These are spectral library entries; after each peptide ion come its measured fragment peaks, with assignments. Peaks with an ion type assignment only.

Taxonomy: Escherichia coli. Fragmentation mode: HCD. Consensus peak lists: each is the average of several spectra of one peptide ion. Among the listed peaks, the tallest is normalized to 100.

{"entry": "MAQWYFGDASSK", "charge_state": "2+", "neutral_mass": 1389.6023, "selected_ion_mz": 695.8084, "moz": [101.072, 104.053, 120.081, 129.102, 130.086, 136.076, 147.113, 159.092, 175.090, 200.103, 203.085, 216.135, 234.145, 244.093, 283.143, 287.151, 303.147, 311.139, 315.145, 320.125, 321.178, 322.154, 331.144, 350.151, 374.204, 386.182, 391.161, 392.214, 483.188, 489.228, 507.242, 517.222, 564.263, 585.765, 652.302, 680.285, 693.319, 711.332, 856.381, 874.395, 1042.460, 1043.448, 1060.474, 1171.508, 1188.535, 1259.568], "y": [100, 33, 23, 16, 7, 38, 17, 16, 45, 20, 34, 4, 17, 4, 6, 12, 5, 3, 8, 5, 20, 6, 64, 7, 3, 6, 3, 33, 3, 7, 9, 11, 55, 28, 3, 4, 5, 78, 4, 85, 4, 3, 66, 13, 8, 7], "assignment": ["Q immonium", "M immonium", "F immonium", "y1-H2O", "y1-NH3", "Y immonium", "y1", "W immonium", "a2", "internal-AQ", "b2", "y2-H2O", "y2", "internal-GDA", "internal-YF-CO", "internal-QW-CO", "a3", "internal-YF", "internal-QW", "internal-FGD", "y3", "internal-WY-CO", "b3", "internal-WY", "y4-H2O", "internal-AQW", "internal-FGDA", "y4", "internal-YFGD", "y5-H2O", "y5", "b4", "y6", "y10-H2O++", "a5", "b5", "y7-H2O", "y7", "y8-H2O", "y8", "y9-H2O", "y9-NH3", "y9", "y10-NH3", "y10", "y11"]}
ID confidence: firm